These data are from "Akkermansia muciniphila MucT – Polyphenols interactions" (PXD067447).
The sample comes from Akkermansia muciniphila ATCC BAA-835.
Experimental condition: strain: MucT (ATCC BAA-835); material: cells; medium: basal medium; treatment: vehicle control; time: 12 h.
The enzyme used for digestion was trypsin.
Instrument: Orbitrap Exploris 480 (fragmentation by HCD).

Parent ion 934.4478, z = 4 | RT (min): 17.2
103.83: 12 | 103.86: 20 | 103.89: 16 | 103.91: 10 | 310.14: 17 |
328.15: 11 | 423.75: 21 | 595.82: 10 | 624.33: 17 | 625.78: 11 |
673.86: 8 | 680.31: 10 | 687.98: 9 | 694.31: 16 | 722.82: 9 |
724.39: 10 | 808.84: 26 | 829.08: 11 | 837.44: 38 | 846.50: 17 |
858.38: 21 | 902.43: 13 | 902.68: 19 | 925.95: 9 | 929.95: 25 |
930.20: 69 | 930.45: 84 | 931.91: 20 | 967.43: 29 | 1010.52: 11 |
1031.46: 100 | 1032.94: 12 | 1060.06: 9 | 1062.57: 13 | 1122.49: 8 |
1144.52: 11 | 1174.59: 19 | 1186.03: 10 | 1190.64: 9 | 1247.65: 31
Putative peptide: NAEQQERHEQHGGDVFAQPETVGGASEGPFNKRK
P(correct): 90%
Modified residues: none
Chemical formula: C157H240N52O55
Calculated monoisotopic mass: 3733.7582 Da
Peaks accounted for: 310.14 is int. PET-H2O; 328.15 is int. PET; 423.75 is y7++; 595.82 is y11++; 624.33 is y12++; 625.78 is b10++; 673.86 is y13++; 687.98 is b18+++; 694.31 is b11++; 722.82 is b12++; 724.39 is y14++; 808.84 is b14++; 829.08 is y24+++; 837.44 is y16++; 846.50 is y7; 858.38 is b15++; 929.95 is precursor-H2O++++; 930.20 is precursor-NH3++++; 930.45 is precursor-NH3++++ isotope; 931.91 is b16++; 967.43 is b17++; 1010.52 is y19++; 1031.46 is b18++; 1060.06 is y20++; 1062.57 is y9; 1122.49 is b9; 1144.52 is b20++; 1174.59 is y23++; 1186.03 is b21-H2O++; 1190.64 is y11; 1247.65 is y12